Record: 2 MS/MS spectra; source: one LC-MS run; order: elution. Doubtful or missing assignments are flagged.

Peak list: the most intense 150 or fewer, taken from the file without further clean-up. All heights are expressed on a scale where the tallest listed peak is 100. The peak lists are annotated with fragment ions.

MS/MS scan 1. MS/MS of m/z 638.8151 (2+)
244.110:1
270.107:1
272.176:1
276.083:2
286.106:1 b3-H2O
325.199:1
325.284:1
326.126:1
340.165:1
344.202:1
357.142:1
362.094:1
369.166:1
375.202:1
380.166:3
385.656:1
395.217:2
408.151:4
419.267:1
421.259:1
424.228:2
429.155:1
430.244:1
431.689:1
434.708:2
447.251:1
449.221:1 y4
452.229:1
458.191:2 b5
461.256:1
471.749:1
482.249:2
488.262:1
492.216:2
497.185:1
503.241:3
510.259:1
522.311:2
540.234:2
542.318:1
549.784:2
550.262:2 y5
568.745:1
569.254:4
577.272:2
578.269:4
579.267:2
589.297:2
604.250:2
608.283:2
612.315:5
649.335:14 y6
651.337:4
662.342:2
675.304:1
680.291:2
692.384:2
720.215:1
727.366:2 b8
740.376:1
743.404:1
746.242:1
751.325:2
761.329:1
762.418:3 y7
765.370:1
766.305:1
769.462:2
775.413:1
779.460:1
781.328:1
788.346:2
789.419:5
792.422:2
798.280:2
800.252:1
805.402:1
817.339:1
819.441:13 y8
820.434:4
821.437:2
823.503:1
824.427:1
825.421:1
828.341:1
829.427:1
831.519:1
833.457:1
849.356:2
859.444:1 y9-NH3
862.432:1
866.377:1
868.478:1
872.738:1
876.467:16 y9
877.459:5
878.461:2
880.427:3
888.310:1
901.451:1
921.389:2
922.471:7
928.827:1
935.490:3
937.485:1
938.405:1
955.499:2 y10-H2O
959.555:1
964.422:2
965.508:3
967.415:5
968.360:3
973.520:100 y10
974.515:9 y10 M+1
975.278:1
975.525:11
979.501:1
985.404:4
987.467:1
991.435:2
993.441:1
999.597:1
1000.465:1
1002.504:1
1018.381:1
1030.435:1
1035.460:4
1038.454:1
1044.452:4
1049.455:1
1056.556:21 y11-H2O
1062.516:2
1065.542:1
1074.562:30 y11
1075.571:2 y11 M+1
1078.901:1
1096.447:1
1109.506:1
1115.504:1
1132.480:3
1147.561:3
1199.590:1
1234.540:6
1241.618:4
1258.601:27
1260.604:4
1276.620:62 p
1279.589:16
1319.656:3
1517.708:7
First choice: SDTPGGIVTC(pam)GAK - 70%
Neutral mass: 1275.616 Da

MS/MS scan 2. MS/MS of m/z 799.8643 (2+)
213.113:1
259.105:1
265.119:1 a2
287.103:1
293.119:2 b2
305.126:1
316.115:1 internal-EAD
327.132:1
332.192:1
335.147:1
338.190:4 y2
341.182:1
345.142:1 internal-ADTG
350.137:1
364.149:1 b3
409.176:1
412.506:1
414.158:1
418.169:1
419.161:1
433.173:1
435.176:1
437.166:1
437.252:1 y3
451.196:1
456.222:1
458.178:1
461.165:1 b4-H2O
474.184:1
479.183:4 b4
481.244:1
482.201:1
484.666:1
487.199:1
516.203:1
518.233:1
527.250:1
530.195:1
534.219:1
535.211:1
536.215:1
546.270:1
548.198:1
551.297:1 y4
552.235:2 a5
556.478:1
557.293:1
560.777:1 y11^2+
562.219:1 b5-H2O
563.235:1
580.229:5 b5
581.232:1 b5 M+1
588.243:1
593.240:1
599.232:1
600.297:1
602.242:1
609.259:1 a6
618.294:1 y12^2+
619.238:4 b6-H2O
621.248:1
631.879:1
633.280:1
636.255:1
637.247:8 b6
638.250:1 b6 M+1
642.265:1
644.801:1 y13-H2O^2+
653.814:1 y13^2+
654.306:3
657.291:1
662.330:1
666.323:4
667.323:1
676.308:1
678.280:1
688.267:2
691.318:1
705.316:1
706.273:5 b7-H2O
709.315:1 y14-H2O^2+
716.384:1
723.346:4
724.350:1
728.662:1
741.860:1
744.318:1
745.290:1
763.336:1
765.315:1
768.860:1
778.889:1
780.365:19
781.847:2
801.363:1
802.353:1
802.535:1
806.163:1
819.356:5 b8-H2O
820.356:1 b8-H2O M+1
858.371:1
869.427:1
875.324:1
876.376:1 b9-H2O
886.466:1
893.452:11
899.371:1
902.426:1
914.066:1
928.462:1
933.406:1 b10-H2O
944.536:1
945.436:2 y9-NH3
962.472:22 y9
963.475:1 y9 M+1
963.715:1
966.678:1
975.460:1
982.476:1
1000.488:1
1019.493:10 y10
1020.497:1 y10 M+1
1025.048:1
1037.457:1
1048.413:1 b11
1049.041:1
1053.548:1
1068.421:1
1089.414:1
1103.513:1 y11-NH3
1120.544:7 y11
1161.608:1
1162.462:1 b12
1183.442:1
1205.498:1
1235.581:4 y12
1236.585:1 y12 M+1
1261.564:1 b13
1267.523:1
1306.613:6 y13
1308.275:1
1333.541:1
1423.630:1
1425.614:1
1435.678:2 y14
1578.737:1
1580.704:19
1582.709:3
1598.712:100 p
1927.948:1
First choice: YEADTGSLGGN(-nh3)NVYR - 35%
Neutral mass: 1597.714 Da

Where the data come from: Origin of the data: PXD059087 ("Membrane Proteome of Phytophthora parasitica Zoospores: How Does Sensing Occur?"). Source organism: Phytophthora nicotianae. Sample details: material: zoospore flagella membrane fraction; time: zoospore stage; medium: V8 liquid medium, then 2% water agar for 7 days, zoospores released in water; extract: membrane-enriched (Mem-PER), SDS-PAGE gel band in-gel tryptic digest. The proteins were cleaved with trypsin. The peptides were measured on timsTOF Pro.